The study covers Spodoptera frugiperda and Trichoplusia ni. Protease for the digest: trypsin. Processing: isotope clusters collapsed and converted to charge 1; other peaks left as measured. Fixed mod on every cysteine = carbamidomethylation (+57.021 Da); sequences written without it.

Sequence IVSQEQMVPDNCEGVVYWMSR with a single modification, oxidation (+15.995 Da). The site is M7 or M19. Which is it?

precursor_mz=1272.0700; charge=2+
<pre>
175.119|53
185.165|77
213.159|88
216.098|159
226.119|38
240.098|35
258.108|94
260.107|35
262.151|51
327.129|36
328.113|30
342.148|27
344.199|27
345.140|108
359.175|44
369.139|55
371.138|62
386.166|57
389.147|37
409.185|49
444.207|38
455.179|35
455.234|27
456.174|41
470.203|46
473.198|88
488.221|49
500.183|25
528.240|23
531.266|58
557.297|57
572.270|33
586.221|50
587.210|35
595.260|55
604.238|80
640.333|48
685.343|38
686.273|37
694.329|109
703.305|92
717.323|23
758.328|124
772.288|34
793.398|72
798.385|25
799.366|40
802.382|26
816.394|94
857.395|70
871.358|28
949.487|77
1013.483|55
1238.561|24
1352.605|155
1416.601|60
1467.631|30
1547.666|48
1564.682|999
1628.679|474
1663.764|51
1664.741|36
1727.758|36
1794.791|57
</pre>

IVSQEQMVPDNCEGVVYWM(ox)SR, modified at M19. A modification at M19 accounts for b7 at 816.394, y6 at 857.395 and y13 at 1628.679, whereas one at M7 does not.

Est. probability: 0.99
Ions assigned:
* 1564.68 = y13-CH4SO
* 1628.68 = y13
* 1352.61 = y11-CH4SO
* 758.33 = y5
* 694.33 = y5-CH4SO
* 345.14 = int(SQE)
* 816.39 = b7
* 213.16 = b2
* 473.20 = int(SQEQ)
* 185.17 = a2
* 949.49 = y8-CH4SO
* 793.40 = y6-CH4SO
* 857.40 = y6
* 371.14 = int(EQM-H2O)
* 1416.60 = y11
* 531.27 = y4-CH4SO
* 557.30 = b5
* 386.17 = int(QEQ)
* 1794.79 = y15-CH4SO
* 1013.48 = y8
* 595.26 = y4
* 175.12 = y1
* 262.15 = y2
* 409.19 = y3
* 359.18 = int(QMV)
* 799.37 = b7-NH3
* 444.21 = int(VSQE)
* 685.34 = b6
* 389.15 = int(EQM)
* 1727.76 = y14
* 327.13 = int(PDN)
* 1467.63 = y12-CH4SO
* 798.39 = b7-H2O
* 1238.56 = y10-CH4SO